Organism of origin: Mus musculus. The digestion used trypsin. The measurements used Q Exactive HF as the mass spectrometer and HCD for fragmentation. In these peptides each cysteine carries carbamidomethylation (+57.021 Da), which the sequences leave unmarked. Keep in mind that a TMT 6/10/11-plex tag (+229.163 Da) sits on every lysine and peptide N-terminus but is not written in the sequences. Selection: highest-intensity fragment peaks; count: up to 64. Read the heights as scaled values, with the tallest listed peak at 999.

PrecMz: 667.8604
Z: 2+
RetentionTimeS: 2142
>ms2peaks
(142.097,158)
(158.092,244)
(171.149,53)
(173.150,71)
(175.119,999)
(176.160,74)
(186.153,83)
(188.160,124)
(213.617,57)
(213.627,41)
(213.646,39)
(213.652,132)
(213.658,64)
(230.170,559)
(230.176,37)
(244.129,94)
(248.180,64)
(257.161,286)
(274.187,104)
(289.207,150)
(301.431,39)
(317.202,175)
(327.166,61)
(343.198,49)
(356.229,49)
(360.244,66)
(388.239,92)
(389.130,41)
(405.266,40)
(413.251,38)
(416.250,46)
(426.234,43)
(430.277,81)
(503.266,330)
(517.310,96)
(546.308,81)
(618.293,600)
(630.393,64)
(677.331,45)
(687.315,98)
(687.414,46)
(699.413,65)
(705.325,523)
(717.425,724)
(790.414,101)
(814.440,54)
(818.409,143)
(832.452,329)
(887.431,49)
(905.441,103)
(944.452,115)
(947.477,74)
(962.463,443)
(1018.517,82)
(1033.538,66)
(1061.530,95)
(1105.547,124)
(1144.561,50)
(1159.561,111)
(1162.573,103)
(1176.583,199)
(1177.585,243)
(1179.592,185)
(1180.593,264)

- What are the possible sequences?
  SADDSLSGVVR [0.99]

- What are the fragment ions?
  158.092 [y1-NH3] | 175.119 [y1] | 230.170 [cleaved tag] | 244.129 [internal SGV] | 257.161 [y2-NH3] | 274.187 [y2] | 289.207 [a1] | 317.202 [b1] | 343.198 [internal SGVV] | 356.229 [y3-NH3] | 360.244 [a2] | 388.239 [b2] | 389.130 [internal ADDS] | 413.251 [y4-NH3] | 430.277 [y4] | 503.266 [b3] | 517.310 [y5] | 618.293 [b4] | 630.393 [y6] | 677.331 [a5] | 687.315 [b5-H2O] | 699.413 [y7-H2O] | 705.325 [b5] | 717.425 [y7] | 790.414 [a6] | 814.440 [y8-H2O] | 818.409 [b6] | 832.452 [y8] | 887.431 [b7-H2O] | 905.441 [b7] | 944.452 [b8-H2O] | 947.477 [y9] | 962.463 [b8] | 1018.517 [y10] | 1033.538 [a9] | 1061.530 [b9]

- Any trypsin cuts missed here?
  The peptide contains none.

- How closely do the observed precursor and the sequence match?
  We calculate m/z 667.8593, so the error is +1.6 ppm.

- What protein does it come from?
  Lethal(2) giant larvae protein homolog 1 (Llgl1, Q80Y17), residues 713 to 723.

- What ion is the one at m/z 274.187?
  m/z 274.187: y2, the last 2 residues (VR), charge 1+.